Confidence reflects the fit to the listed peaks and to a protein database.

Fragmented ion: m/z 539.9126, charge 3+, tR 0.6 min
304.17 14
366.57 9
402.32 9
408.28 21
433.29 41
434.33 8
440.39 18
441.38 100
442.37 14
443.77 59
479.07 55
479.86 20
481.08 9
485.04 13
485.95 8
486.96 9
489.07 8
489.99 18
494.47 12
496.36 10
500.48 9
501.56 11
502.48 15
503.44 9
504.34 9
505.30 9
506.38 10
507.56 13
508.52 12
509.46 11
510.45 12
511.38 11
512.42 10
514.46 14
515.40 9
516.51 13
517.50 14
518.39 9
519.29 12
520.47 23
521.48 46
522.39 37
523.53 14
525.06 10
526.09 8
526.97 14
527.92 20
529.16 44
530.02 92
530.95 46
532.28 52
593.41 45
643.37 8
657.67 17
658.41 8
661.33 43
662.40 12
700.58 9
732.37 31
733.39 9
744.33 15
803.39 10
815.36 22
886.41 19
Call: [+42.0106]-REEESAAAAEVEER - medium, 65% / another sequence or form - very low, 35%
Neutral mass: 1616.716 Da
Fragment annotation: [(304.17, "y2+"), (402.32, "y7++"), (408.28, "b7++"), (433.29, "y3+"), (434.33, "y3+ M+1"), (443.77, "b8++"), (479.07, "b9++"), (532.28, "y4+"), (593.41, "b11++"), (643.37, "y5-H2O+"), (661.33, "y5+"), (662.40, "y5+ M+1"), (732.37, "y6+"), (733.39, "y6+ M+1"), (744.33, "b6+"), (803.39, "y7+"), (815.36, "b7+"), (886.41, "b8+")]

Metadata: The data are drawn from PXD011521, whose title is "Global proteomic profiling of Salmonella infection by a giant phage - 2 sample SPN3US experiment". Digestion enzyme: trypsin. The instrument was LTQ Orbitrap Velos. Expect fragment mass errors of up to 0.5 m/z.